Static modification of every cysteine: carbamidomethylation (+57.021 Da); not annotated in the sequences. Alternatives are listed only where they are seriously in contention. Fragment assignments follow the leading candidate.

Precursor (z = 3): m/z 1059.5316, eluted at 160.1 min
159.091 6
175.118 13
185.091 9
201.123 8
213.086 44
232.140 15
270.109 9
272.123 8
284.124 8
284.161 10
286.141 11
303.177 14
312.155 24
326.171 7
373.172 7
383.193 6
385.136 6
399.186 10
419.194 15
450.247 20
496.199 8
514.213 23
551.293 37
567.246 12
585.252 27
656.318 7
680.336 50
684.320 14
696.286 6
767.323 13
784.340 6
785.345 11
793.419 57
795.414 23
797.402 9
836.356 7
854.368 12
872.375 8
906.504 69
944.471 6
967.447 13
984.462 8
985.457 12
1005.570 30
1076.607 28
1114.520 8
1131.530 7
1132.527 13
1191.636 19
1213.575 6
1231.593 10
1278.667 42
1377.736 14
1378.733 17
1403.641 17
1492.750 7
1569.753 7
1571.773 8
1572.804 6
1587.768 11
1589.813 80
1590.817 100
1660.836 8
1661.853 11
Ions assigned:
175.118 → y1
232.140 → y2
303.177 → y3
450.247 → y4
551.293 → y5
680.336 → y6
793.419 → y7
906.504 → y8
1005.570 → y9
1076.607 → y10
1191.636 → y11
1278.667 → y12
1377.736 → y13
1492.750 → y14
1589.813 → y15
795.414 → y15^2
1660.836 → y16
985.457 → b10
1132.527 → b11
1231.593 → b12
1403.641 → b14
1587.768 → b16
1572.804 → y15-NH3
270.109 → b3-H2O
385.136 → b4-H2O
767.323 → b8-H2O
967.447 → b10-H2O
1213.575 → b12-H2O
1569.753 → b16-H2O
185.091 → int PD-CO
201.123 → int LS
213.086 → int PD
272.123 → int VGD
284.124 → int APD
286.141 → int GDL
312.155 → int PDV
326.171 → int PDL
373.172 → int VSDA
383.193 → int GPDL
399.186 → int PDVS
419.194 → int FVGD
514.213 → int PDVSD
585.252 → int PDVSDA
1378.733 → y13 isotope
1590.817 → y15 isotope
1661.853 → y16 isotope
Putative peptide: ASEN(deam)GPDLSIFVGDLAPDVSDAVLLETFAGR, probability 90%
Mods: deamidation on N4; Chemical formula: C140H218N34O50; Theoretical neutral mass: 3175.5561 Da; Precursor error: +5.3 ppm; Matched intensity: 86%; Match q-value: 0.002; Residues whose order the peaks leave open: A1-I10, G13-D14

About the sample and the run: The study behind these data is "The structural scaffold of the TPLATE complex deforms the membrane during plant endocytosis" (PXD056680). Sample species: Arabidopsis thaliana. Enzyme: trypsin.